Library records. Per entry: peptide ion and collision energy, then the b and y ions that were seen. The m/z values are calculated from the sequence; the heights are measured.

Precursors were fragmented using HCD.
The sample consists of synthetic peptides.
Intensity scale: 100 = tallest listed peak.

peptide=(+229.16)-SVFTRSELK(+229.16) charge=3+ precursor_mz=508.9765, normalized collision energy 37
317.202 30 b1
376.276 100 y1
410.748 40 b5(2+)
416.271 50 b2
489.360 100 y2
518.785 30 b7(2+)
555.329 20 y7(2+)
563.339 70 b3
575.327 10 b8(2+)
604.864 20 y8(2+)
618.402 40 y3
664.387 30 b4
705.434 80 y4

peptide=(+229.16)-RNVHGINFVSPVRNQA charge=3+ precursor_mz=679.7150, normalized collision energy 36
250.661 6 b2(2+)
342.693 3 y6(2+)
368.724 19 b4(2+)
386.209 3 y7(2+)
397.235 64 b5(2+)
453.777 19 b6(2+)
500.314 3 b2
510.799 100 b7(2+)
584.333 53 b8(2+)
587.326 6 y5
599.383 6 b3
633.867 25 b9(2+)
677.383 17 b10(2+)
684.379 36 y6
736.442 8 b4
771.411 69 y7
775.444 6 b12(2+)
793.463 6 b5
853.494 3 b13(2+)
870.479 36 y8
1017.548 17 y9
1020.590 6 b7
1131.591 25 y10
1301.696 8 y12

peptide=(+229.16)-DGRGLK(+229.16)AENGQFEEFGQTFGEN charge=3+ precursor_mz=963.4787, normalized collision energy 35
133.061 78 y1
262.103 8 y2
279.664 5 b3(2+)
308.174 2 b4(2+)
319.125 13 y3
345.197 100 b1
402.219 4 b2
466.193 10 y4
543.345 15 b6(2+)
558.320 10 b3
567.241 5 y5
578.864 8 b7(2+)
615.341 7 b4
643.385 30 b8(2+)
700.407 23 b9(2+)
728.425 9 b5
728.917 16 b10(2+)
792.947 51 b11(2+)
866.481 24 b12(2+)
931.002 72 b13(2+)
995.523 87 b14(2+)
1069.058 26 b15(2+)
1097.568 42 b16(2+)
1161.598 31 b17(2+)

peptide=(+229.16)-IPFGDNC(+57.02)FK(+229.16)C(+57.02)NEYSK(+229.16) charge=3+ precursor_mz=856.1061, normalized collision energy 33
343.254 85 b1
376.276 8 y1
463.308 8 y2
626.371 8 y3
693.876 4 y7(2+)
755.414 4 y4
759.424 12 b5
767.410 4 y8(2+)
769.416 4 b9(2+)
847.426 4 y9(2+)
869.457 4 y5
904.447 27 y10(2+)
990.471 8 y12(2+)
1029.487 4 y6
1064.006 4 y13(2+)
1112.532 100 y14(2+)

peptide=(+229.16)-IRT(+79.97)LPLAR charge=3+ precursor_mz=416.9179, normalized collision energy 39
175.119 53 y1
228.650 16 y4(2+)
246.156 10 y2
250.181 40 b2(2+)
340.688 16 b3(2+)
343.254 20 b1
359.240 21 y3
445.757 1 b5(2+)
456.293 100 y4
569.377 23 y5

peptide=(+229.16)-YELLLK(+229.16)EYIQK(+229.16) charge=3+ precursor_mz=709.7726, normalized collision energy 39
376.276 82 y1
393.234 53 b1
504.334 88 y2
522.276 94 b2
609.897 65 b6(2+)
617.418 53 y3
633.895 47 y6(2+)
635.360 65 b3
674.418 100 b7(2+)
690.437 47 y7(2+)
746.979 35 y8(2+)
748.444 65 b4
755.950 65 b8(2+)
780.482 53 y4
803.521 35 y9(2+)
812.492 29 b9(2+)
861.528 29 b5
868.042 35 y10(2+)
876.521 24 b10(2+)
909.524 47 y5

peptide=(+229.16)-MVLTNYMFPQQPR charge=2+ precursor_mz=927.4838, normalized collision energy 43
175.119 15 y1
272.172 24 y2
361.211 100 b1
460.279 60 b2
573.363 23 b3
625.342 25 y5
674.411 16 b4
772.410 7 y6
788.454 31 b5
903.451 7 y7
951.517 25 b6
1082.558 7 b7
1180.557 6 y9
1281.604 7 y10
1493.757 8 y12

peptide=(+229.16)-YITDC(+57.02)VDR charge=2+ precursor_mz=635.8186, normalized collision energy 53
175.119 100 y1
290.146 7 y2
389.214 3 y3
393.234 52 b1
506.318 14 b2
549.245 12 y4
607.365 5 b3
664.272 1 y5
722.392 15 b4

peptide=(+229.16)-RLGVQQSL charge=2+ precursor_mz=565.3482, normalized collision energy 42
132.102 45 y1
219.134 51 y2
328.226 18 b4(2+)
347.193 5 y3
386.271 21 b1
392.256 100 b5(2+)
456.285 70 b6(2+)
475.251 2 y4
499.801 29 b7(2+)
556.377 16 b3
655.445 34 b4
744.425 1 y7
783.504 38 b5
911.562 7 b6
998.594 1 b7

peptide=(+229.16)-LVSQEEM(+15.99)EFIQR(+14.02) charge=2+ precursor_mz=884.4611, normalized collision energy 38
189.135 51 y1
317.193 7 y2
343.254 100 b1
430.277 5 y3
442.323 58 b2
529.355 19 b3
577.346 19 y4
657.413 22 b4
706.388 10 y5
786.456 29 b5
915.498 26 b6
1062.534 2 b7
1191.576 4 b8
1326.599 2 y10
1338.645 2 b9
1425.668 2 y11

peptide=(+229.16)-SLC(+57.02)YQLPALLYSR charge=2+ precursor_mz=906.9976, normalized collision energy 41
175.119 87 y1
262.151 18 y2
317.202 100 b1
410.240 3 y7(2+)
425.214 14 y3
430.286 42 b2
538.298 11 y4
590.317 82 b3
651.382 7 y5
722.420 4 y6
753.380 34 b4
819.472 40 y7
881.439 75 b5
932.556 11 y8
994.523 30 b6
1060.615 7 y9
1091.576 2 b7
1162.613 5 b8
1223.678 6 y10
1383.709 3 y11
1496.793 1 y12